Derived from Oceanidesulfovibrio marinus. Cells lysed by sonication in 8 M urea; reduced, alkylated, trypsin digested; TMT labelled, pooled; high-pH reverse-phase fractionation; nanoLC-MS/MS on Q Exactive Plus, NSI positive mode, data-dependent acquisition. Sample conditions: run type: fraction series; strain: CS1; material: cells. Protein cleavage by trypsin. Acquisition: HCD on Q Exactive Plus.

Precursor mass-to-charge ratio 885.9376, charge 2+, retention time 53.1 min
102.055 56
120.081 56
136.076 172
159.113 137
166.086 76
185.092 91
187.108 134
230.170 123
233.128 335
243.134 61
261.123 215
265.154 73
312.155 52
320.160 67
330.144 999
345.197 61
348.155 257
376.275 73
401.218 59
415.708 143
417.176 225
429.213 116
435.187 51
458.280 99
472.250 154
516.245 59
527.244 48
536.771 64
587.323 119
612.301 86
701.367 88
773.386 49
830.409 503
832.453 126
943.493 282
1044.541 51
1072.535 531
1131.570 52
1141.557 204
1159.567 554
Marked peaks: 166.086 y(1), 265.154 y(2), 612.301 y(5), 345.197 b(1), 458.280 b(2), 587.323 b(3), 701.367 b(4), 830.409 b(5), 943.493 b(6), 1072.535 b(7), 1159.567 b(8), 1141.557 b(8)-H2O, 1044.541 a(7), 1131.570 a(8), 159.113 int. SV-CO, 185.092 int. SP, 187.108 int. SV, 233.128 int. PY-CO, 243.134 int. IE, 261.123 int. PY, 330.144 int. SPY-H2O, 348.155 int. SPY, 435.187 int. SPYS, 102.055 imm(E), 120.081 imm(F), 136.076 imm(Y), 230.170 intact tag
Proposed sequence: (tmt)-DIENELESPYSVF (high)
Modifications: a TMT 6/10/11-plex tag on the N-terminus | Molecular formula: C77[13C]4H120N15[15N]O28 | Monoisotopic mass: 1769.8563 Da | Precursor error: +2.5 ppm | Intensity explained: 82% | Bond coverage: 10 of 12 | Source protein: Phosphate uptake regulator PhoU (DQK91_12530, A0A6P1ZI39) | Protein positions: 417-429 | Organism: Oceanidesulfovibrio marinus | Precursor neutral mass: 1769.861 Da